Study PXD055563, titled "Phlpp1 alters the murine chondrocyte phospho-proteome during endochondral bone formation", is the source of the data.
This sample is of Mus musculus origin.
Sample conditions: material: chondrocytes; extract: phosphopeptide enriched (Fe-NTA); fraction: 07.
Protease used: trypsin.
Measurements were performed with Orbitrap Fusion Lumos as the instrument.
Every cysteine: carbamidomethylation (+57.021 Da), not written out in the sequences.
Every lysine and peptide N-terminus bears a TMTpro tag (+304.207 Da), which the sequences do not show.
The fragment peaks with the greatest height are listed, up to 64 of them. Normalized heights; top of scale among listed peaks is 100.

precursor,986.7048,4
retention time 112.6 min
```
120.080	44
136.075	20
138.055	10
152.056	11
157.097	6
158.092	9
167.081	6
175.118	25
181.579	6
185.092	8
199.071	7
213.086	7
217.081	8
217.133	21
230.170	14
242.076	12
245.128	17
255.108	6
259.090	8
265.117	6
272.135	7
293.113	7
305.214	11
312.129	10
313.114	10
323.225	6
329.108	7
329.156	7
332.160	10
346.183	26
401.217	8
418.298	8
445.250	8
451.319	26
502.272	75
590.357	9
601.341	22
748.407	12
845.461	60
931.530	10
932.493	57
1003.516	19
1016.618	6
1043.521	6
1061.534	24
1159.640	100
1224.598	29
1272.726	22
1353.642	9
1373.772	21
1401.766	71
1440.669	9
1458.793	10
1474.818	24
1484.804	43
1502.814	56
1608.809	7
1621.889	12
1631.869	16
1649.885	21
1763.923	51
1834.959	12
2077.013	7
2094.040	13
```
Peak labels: 1159.640 is b(7), 502.272 is y(5), 1401.766 is b(9), 845.461 is y(8), 932.493 is y(9), 1502.814 is b(10), 1763.923 is b(12), 120.080 is imm F, 1484.804 is b(10)-H2O, 1224.598 is y(11), 346.183 is y(3), 175.118 is y(1), 1474.818 is a(10), 1061.534 is y(10), 1272.726 is b(8), 601.341 is y(6), 1373.772 is a(9), 217.133 is internal PF-CO, 1649.885 is b(11), 136.075 is imm Y, 245.128 is internal PF, 1631.869 is b(11)-H2O, 2094.040 is b(16), 748.407 is y(7), 1834.959 is b(13), 1621.889 is a(11), 305.214 is whole tag, 931.530 is b(5), 332.160 is internal SPF, 590.357 is b(2), 1353.642 is y(12), 158.092 is y(1)-NH3, 1440.669 is y(13), 445.250 is y(4), 401.217 is internal PFVG, 185.092 is internal SP, 217.081 is internal SE, 2077.013 is b(16)-NH3, 329.156 is y(3)-NH3, 199.071 is internal SE-H2O, 293.113 is internal EY, 272.135 is y(2)-NH3, 1043.521 is y(10)-H2O, 265.117 is internal EY-CO, 167.081 is internal SP-H2O, 157.097 is internal VG
Assignment: ERPPFIDLETFNAGSDAGS(ph)DSEYESPFVGVGNR - moderate, 75%; ERPPFIDLETFNAGS(ph)DAGSDSEYESPFVGVGNR - very low, 10%; ERPPFIDLETFNAGSDAGSDS(ph)EYESPFVGVGNR - very low, 10%
The site of the modification is ambiguous.
Protein match: Zinc transporter ZIP3 (Slc39a3, Q99K24)